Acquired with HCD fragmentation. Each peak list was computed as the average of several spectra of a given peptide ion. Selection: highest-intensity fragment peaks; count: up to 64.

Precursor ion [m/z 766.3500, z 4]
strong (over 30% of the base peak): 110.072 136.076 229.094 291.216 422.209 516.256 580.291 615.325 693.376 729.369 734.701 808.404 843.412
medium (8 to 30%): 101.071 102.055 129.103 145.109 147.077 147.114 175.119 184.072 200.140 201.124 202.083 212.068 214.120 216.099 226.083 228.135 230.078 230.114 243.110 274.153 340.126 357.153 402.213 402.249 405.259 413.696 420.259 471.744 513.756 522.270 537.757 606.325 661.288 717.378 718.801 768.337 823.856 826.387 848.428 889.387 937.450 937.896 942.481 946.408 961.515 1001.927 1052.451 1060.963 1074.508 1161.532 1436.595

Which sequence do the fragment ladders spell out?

Precursor (4+) at m/z 766.3500: neutral mass 3061.371 Da.

Reading from the C-terminal end, the y series starts at water plus a proton (19.018):
y1 291.216: +272.198 = K(+144.10)
y2 420.259: +129.043 = E
y 580.291: +160.032 = a gap consistent with C + G
y 693.376: +113.085 = L/I
y 808.404: +115.028 = D
y 937.450: +129.046 = E
y 1074.508: +137.058 = H
y 1161.532: +87.024 = S
y 1436.595: +275.063 = a stretch that the mass alone does not identify
Spacing between the final y ion and MH+: 1625.78 = a stretch that the mass alone does not identify

From the N-terminus, the b series, with one proton (1.007) as its origin:
b1 274.153: +273.146 = E with the terminal +144.10
b2 402.213: +128.060 = Q
b3 516.256: +114.043 = N
b4 615.325: +99.069 = V
b5 729.369: +114.044 = N
b6 843.412: +114.043 = N
b7 942.481: +99.069 = V

Between the cleavages of b 942.481 and y 1436.595, by the precursor mass: 684.31 = a stretch that the mass alone does not identify

Partial sequence: [iTRAQ4plex]-EQNVNNV{684.31}{275.063}SHEDL{160.032}EK[iTRAQ4plex]. L is written for L/I.

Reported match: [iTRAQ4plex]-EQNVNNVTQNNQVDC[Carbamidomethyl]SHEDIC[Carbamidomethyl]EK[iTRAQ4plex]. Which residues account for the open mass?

The gap of 684.31 is TQNNQV, calculated 684.319.
The gap of 275.063 is DC[Carbamidomethyl], calculated 275.058.
The gap of 160.032 is C[Carbamidomethyl], calculated 160.031.
The whole peptide comes to 3061.371 Da, against 3061.371 measured.

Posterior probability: 99%
Peaks accounted for: 291.216 is y1; 843.412 is b6; 516.256 is b3; 615.325 is b4; 729.369 is b5; 229.094 is internal NN; 580.291 is y3; 110.072 is imm(H); 693.376 is y4; 808.404 is y5; 420.259 is y2; 937.450 is y6; 718.801 is y10++; 768.337 is y11++; 942.481 is b7; 145.109 is intact tag; 243.110 is internal QN; 1074.508 is y7; 661.288 is y9++; 230.114 is internal TQ; 826.387 is b6-NH3; 946.408 is y14++; 823.856 is y12-NH3++; 402.213 is b2; 357.153 is internal QNN; 101.071 is imm(Q); 1161.532 is y8; 402.249 is y2-H2O; 274.153 is b1; 1436.595 is y10; 889.387 is y13++; 1001.927 is y15-NH3++; 228.135 is internal QV; 537.757 is y7++; 200.140 is internal QV-CO; 102.055 is imm(E); 1060.963 is y16++; 214.120 is internal NV; 937.896 is y14-NH3++; 201.124 is internal VT; 1052.451 is y16-NH3++